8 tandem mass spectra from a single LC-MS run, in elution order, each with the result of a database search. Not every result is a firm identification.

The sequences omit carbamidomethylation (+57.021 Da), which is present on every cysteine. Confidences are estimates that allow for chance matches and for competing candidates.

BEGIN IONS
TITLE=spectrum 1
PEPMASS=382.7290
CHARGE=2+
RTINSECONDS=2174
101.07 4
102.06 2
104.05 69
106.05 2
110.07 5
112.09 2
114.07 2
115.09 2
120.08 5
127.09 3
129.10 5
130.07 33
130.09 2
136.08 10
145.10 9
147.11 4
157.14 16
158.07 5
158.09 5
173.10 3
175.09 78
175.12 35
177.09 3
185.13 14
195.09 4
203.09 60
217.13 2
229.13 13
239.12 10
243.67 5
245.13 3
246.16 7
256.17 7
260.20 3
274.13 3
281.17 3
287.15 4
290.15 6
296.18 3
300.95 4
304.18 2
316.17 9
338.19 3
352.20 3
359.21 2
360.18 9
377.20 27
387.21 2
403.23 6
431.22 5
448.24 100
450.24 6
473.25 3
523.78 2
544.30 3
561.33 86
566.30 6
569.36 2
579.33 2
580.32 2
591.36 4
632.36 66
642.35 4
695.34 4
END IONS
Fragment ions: no ion series assigned
Peptide call: no confident match

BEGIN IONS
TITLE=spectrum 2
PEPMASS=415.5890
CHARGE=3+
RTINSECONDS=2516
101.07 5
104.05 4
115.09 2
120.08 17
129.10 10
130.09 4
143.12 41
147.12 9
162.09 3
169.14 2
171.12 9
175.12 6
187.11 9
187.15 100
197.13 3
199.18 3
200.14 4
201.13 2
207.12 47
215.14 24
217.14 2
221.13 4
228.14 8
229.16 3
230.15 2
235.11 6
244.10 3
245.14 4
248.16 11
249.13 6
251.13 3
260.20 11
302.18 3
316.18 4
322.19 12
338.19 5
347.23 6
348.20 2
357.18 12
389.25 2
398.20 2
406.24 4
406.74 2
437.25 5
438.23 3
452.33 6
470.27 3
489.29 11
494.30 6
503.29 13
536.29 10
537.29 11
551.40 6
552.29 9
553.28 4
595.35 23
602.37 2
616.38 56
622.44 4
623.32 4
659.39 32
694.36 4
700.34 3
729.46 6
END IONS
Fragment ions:
y1: 175.12
y2: 338.19
y3: 437.25
y4: 552.29
y5: 623.32
y6: 694.36
b4: 452.33
b5: 551.40
b6: 622.44
Peptide call: KPLLVAADVYR
ID confidence: fairly confident
Runners-up: nothing close
Molecular formula: C58H97N15O15 | Theoretical neutral mass: 1243.7289 Da | Error: +13.1 ppm | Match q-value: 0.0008 | Protein: Signal recognition particle protein (ffh, A0A1D2K7G6)

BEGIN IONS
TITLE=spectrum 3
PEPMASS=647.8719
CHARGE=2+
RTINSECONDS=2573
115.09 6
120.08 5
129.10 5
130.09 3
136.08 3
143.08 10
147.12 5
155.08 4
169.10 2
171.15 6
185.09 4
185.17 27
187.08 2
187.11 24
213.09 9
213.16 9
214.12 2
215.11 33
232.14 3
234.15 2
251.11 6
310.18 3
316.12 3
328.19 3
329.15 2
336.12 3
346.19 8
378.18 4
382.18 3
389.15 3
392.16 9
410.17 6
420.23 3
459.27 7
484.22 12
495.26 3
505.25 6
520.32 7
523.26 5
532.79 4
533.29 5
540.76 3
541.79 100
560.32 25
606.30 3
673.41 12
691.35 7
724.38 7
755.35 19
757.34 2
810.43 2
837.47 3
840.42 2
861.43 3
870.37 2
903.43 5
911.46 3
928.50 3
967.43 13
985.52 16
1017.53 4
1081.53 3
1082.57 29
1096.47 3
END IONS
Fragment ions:
y2: 232.14
y3: 346.19
y4: 459.27
y5: 560.32
y6: 673.41
y9: 928.50
y10: 985.52
y11: 1082.57
y11^2+: 541.79
b2: 213.16
y11-H2O^2+: 532.79
a2: 185.17
int(PG): 155.08
int(PGD(-h2o)GT): 410.17
int(PGD(-h2o)GTI): 523.26
y11-H2O^2+ M+1: 533.29
Peptide call: LVPGD(-h2o)GTITINGR
ID confidence: tentative
Runners-up: LVPGDGT(-h2o)ITINGR - tentative
Too few site-determining ions to place the modification firmly.
Protein: Small ribosomal subunit protein uS9 (rpsI, A0A1D2KUU8)

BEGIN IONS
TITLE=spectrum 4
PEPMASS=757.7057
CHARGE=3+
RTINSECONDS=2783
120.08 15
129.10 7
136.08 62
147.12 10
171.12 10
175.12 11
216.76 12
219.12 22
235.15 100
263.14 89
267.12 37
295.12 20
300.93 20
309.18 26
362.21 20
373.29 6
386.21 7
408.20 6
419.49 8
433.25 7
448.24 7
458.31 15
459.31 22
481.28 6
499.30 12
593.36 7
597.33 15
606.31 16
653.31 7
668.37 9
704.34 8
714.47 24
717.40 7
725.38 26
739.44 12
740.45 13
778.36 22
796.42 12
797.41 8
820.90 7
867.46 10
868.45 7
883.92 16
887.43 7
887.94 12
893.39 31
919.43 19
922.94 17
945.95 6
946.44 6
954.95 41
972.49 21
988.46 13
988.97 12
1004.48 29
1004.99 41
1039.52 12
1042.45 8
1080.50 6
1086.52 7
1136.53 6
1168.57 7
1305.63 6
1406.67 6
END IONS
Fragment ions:
y1: 175.12
y5: 597.33
y6: 668.37
y7: 725.38
y8: 796.42
y9: 867.46
y11: 1039.52
y12: 1168.57
y13: 1305.63
y13^2+: 653.31
y14: 1406.67
y17^2+: 883.92
y18^2+: 919.43
y19^2+: 954.95
y20^2+: 1004.48
b2: 263.14
b3: 362.21
b4: 433.25
y18-CH4SO^2+: 887.43
y19-CH4SO^2+: 922.94
y19-H2O^2+: 945.95
y19-NH3^2+: 946.44
y20-CH4SO^2+: 972.49
a2: 235.15
int(VA): 171.12
int(AF): 219.12
Imm-F: 120.08
Imm-Y: 136.08
y18-CH4SO^2+ M+1: 887.94
y20^2+ M+1: 1004.99
Peptide call: VYVAANM(ox)VTHEGDAAGAGAFFR isolated at M+1
ID confidence: confident
Runners-up: nothing close
Molecular formula: C100H148N28O31S | Theoretical neutral mass: 2269.0586 Da | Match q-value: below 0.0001 | Protein: Collagenase-like protease (yrrO, A0A1D2LTC6)

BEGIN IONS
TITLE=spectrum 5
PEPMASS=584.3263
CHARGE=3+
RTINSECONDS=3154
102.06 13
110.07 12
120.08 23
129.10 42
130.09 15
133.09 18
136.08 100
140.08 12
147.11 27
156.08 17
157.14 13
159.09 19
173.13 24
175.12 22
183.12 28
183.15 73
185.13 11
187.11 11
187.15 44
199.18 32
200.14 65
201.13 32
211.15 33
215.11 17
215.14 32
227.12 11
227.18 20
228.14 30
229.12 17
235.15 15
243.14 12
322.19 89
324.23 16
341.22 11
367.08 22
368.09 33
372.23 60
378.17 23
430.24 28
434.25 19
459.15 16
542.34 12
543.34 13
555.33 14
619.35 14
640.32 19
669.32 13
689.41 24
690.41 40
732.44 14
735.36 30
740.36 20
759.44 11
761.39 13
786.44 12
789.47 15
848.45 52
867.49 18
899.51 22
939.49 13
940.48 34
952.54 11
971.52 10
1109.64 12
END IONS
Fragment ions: no ion series assigned
Peptide call: unknown

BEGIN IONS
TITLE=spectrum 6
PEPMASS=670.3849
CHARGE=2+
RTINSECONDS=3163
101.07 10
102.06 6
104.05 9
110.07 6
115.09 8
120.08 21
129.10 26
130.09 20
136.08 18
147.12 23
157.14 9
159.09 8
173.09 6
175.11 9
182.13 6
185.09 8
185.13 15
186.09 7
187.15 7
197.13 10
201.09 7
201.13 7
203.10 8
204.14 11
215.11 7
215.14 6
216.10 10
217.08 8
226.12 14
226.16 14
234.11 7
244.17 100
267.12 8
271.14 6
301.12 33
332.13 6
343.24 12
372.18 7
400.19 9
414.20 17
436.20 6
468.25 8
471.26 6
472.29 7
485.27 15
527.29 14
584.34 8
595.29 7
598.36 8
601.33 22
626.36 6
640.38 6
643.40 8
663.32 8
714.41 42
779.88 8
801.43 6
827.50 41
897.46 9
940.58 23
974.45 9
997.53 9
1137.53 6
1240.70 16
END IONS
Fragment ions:
y1: 147.12
y2: 244.17
y3: 343.24
y4: 472.29
y5: 601.33
y6: 714.41
y7: 827.50
y8: 940.58
y11: 1240.70
b2: 215.11
b4: 400.19
b6: 626.36
b9: 997.53
y1-H2O: 129.10
y1-NH3: 130.09
y2-H2O: 226.16
a6: 598.36
int(N(deam)GQ): 301.12
int(IEE): 372.18
int(N(deam)GQL): 414.20
int(IEEV): 471.26
Imm-Q: 101.07
Imm-E: 102.06
Peptide call: VN(deam)GQLLIEEVPK
ID confidence: confident
Runners-up: nothing close
Molecular formula: C60H102N14O20 | Theoretical neutral mass: 1338.7395 Da | Error: +11.8 ppm | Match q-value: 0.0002 | Protein: Anti-sigma factor antagonist (rsbV, A0A1D2K883)

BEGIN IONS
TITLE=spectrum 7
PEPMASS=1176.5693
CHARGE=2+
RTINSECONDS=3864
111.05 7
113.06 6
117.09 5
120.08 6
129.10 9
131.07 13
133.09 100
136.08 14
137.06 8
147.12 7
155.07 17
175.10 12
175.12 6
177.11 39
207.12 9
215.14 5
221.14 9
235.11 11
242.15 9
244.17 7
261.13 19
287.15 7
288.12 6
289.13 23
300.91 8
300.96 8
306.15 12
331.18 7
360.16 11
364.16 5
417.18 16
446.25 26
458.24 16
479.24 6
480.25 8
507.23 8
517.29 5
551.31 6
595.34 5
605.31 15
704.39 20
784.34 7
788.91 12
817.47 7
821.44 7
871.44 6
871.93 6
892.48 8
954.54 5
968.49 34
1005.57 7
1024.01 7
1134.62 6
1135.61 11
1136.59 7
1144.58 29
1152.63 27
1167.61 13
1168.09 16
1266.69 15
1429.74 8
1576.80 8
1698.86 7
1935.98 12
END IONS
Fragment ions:
y1: 175.12
y4: 458.24
y5: 605.31
y6: 704.39
y7: 817.47
y8: 954.54
y10: 1152.63
y11: 1266.69
y12: 1429.74
y13: 1576.80
y13^2+: 788.91
y16: 1935.98
y16^2+: 968.49
b2: 289.13
b3: 417.18
y10-H2O: 1134.62
y10-NH3: 1135.61
y17-NH3^2+: 1024.01
a2: 261.13
int(PFD): 360.16
int(PFDF): 507.23
int(PFDFYN): 784.34
Imm-F: 120.08
Imm-Y: 136.08
Peptide call: (fo)-M(ox)IQPFDFYNPTHIVFGPER
ID confidence: fairly confident
Runners-up: nothing close
Molecular formula: C110H154N26O30S | Theoretical neutral mass: 2351.1045 Da | Error: +8.3 ppm | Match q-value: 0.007

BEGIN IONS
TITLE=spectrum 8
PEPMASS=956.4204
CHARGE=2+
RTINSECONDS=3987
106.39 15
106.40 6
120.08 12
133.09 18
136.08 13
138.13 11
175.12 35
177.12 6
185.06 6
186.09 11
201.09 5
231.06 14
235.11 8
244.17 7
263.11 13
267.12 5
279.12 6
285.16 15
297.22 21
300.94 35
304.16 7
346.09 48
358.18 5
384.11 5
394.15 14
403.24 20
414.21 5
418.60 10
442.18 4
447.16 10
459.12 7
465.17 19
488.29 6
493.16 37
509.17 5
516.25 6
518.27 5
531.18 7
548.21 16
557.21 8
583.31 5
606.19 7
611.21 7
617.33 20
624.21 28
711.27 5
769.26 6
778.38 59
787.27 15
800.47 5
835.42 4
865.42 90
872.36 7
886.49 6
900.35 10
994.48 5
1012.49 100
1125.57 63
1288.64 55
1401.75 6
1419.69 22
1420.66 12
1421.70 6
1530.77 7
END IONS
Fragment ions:
y1: 175.12
y2: 304.16
y3: 403.24
y6: 778.38
y7: 865.42
y8: 1012.49
y9: 1125.57
y10: 1288.64
y11: 1419.69
b2: 231.06
b3: 346.09
b4: 493.16
b5: 624.21
b6: 787.27
b7: 900.35
y8-H2O: 994.48
b5-H2O: 606.19
b6-H2O: 769.26
a4: 465.17
a7: 872.36
int(FS): 235.11
int(DF): 263.11
int(FM): 279.12
int(DFM): 394.15
int(DFMY): 557.21
Imm-F: 120.08
Imm-Y: 136.08
Peptide call: N(deam)DDFMYLFSPYDVER
ID confidence: confident
Runners-up: nothing close
Molecular formula: C87H118N18O29S | Theoretical neutral mass: 1910.8033 Da | Error: +12.0 ppm | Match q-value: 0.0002

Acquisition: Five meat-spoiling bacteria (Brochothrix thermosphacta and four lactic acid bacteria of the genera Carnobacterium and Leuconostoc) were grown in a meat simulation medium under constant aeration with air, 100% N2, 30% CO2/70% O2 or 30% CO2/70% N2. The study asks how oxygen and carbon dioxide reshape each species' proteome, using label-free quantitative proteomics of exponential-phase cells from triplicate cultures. Sample conditions: material: bacterial cells; medium: meat simulation medium; time: exponential growth phase. Digestion protease: trypsin. MS instrument: Q Exactive HF-X | fragmentation: HCD.